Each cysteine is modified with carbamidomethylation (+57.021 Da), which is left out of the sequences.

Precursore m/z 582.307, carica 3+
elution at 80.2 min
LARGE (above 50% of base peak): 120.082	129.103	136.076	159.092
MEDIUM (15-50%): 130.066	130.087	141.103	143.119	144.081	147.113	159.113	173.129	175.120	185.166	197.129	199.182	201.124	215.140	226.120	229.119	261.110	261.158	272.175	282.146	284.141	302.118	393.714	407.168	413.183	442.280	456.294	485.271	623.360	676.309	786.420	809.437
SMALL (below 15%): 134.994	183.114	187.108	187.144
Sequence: DKQILETMPWELNK
Confidence in the match: strong
PTMs: none
Calculated mass: 1743.8866 Da
Organism: Kuenenia stuttgartiensis
Residues whose order the peaks leave open: D1-I4, L5-M8, P9-L12
Ion assignments: [(129.103, "y1-H2O"), (130.087, "y1-NH3"), (147.113, "y1"), (159.092, "W immonium"), (226.120, "b2-H2O"), (261.158, "y2"), (393.714, "y6 2+"), (413.183, "internal PWE"), (485.271, "b4"), (786.420, "y6")]

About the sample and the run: The study's record names Candidatus Kuenenia stuttgartensis and Candidatus Brocadia sapporoensis. Sample details: material: enrichment culture biomass. Cleavage enzyme: trypsin. These are HCD spectra acquired on Q Exactive.